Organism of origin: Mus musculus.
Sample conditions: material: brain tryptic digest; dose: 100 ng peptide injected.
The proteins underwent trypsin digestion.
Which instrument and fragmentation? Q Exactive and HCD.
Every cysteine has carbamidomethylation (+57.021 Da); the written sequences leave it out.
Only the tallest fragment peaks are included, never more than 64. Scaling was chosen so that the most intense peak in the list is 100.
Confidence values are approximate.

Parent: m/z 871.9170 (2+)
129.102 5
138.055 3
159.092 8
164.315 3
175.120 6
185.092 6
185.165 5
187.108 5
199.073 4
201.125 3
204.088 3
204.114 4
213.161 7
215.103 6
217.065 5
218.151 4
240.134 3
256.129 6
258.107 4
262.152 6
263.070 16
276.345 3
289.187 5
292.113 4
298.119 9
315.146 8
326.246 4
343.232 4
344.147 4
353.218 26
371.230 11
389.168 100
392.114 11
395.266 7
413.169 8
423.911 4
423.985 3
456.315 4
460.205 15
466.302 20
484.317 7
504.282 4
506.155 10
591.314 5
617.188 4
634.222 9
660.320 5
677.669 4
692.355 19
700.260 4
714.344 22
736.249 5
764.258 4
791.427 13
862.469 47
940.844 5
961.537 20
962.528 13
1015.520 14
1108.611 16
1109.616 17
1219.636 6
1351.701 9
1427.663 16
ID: M[+15.9949]DENEFVAVTSTNAAK
Reliability: 25%
Also possible: none
Annotation: {"218.151": "y2", "289.187": "y3", "504.282": "y5", "591.314": "y6", "692.355": "y7", "791.427": "y8", "862.469": "y9", "961.537": "y10", "1108.611": "y11", "1351.701": "y13", "263.070": "b2", "392.114": "b3", "506.155": "b4", "129.102": "y1-H2O", "201.125": "y2-NH3", "1219.636": "y12-H2O", "199.073": "b2-CH4SO", "617.188": "b5-H2O", "764.258": "b6-H2O", "371.230": "int(VAVT)", "1109.616": "y11 iso1"}